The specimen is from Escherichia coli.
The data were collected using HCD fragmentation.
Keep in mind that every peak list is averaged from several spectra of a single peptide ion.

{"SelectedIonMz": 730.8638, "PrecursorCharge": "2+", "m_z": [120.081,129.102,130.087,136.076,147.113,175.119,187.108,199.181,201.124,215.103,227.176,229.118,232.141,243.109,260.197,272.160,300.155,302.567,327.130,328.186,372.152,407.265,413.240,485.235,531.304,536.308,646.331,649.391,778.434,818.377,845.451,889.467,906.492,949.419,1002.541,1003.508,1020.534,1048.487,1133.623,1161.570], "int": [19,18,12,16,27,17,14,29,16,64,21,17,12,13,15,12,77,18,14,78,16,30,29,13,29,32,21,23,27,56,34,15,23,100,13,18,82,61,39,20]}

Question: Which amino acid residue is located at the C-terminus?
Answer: Residue: arginine (R).

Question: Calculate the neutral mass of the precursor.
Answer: 1459.713 Da, calculated as (m/z − 1.00728) × 2.

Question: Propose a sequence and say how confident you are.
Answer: ADILVMGDDWLGR, very high, 99%

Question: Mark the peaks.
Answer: 175.119 y1+, 232.141 y2+, 531.304 y4+, 646.331 y5+, 818.377 y7+, 949.419 y8+, 1048.487 y9+, 1161.570 y10+, 300.155 b3+, 413.240 b4+, 272.160 a3+, 199.181 IL-CO internal, 201.124 DI-CO internal, 227.176 IL internal, 229.118 DI internal